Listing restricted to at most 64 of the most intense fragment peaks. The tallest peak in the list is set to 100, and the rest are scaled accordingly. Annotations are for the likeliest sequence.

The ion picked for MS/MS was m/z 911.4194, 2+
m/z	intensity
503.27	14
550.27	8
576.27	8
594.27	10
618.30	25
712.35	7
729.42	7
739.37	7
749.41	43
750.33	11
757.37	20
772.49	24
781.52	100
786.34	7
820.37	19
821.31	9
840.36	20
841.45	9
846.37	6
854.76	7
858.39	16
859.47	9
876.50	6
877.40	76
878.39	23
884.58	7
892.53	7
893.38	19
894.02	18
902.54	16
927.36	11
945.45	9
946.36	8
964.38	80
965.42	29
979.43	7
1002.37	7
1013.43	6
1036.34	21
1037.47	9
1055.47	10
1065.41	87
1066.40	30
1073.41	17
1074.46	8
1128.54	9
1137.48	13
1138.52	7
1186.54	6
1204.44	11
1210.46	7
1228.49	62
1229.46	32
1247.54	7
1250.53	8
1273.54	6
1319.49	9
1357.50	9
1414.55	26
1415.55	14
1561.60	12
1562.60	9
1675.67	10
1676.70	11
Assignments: 503.27 (y4) | 576.27 (b5-H2O) | 594.27 (b5) | 618.30 (y5) | 729.42 (a6) | 739.37 (b6-H2O) | 749.41 (y6) | 750.33 (y6 isotope) | 757.37 (b6) | 772.49 (y14-H2O 2+) | 781.52 (y14 2+) | 820.37 (y7) | 821.31 (y7 isotope) | 840.36 (b7-H2O) | 841.45 (b7-H2O isotope) | 854.76 (y15 2+) | 858.39 (b7) | 859.47 (b7 isotope) | 877.40 (y8) | 878.39 (y8 isotope) | 902.54 (precursor-H2O 2+) | 927.36 (b8-H2O) | 945.45 (b8) | 964.38 (y9) | 965.42 (y9 isotope) | 1002.37 (b9) | 1055.47 (b10-H2O) | 1065.41 (y10) | 1066.40 (y10 isotope) | 1073.41 (b10) | 1074.46 (b10 isotope) | 1186.54 (b11-H2O) | 1204.44 (b11) | 1210.46 (y11-H2O) | 1228.49 (y11) | 1229.46 (y11 isotope) | 1319.49 (b12) | 1357.50 (y12) | 1414.55 (y13) | 1415.55 (y13 isotope) | 1561.60 (y14) | 1562.60 (y14 isotope) | 1675.67 (b15) | 1676.70 (b15 isotope)
Candidates, best first:
  LFFGEYTSGAMDDLQK (confidence 0.99)
Chemical formula: C82H120N18O27S; Calculated monoisotopic mass: 1820.8291 Da; Matched intensity: 84%; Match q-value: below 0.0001

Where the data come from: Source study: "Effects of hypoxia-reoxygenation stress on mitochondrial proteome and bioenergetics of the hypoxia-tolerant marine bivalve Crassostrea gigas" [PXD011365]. Source species: Magallana gigas. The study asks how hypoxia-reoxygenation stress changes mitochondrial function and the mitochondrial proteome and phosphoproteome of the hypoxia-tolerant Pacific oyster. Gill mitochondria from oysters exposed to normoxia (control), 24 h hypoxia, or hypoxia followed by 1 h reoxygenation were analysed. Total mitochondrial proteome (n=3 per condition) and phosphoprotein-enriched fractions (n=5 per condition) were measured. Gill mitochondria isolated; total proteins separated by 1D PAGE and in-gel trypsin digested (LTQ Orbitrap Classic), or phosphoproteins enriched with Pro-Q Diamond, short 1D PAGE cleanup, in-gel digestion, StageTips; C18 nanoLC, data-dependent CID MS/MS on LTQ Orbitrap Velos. The proteins underwent trypsin digestion. Fragment m/z values are accurate only to about 0.5.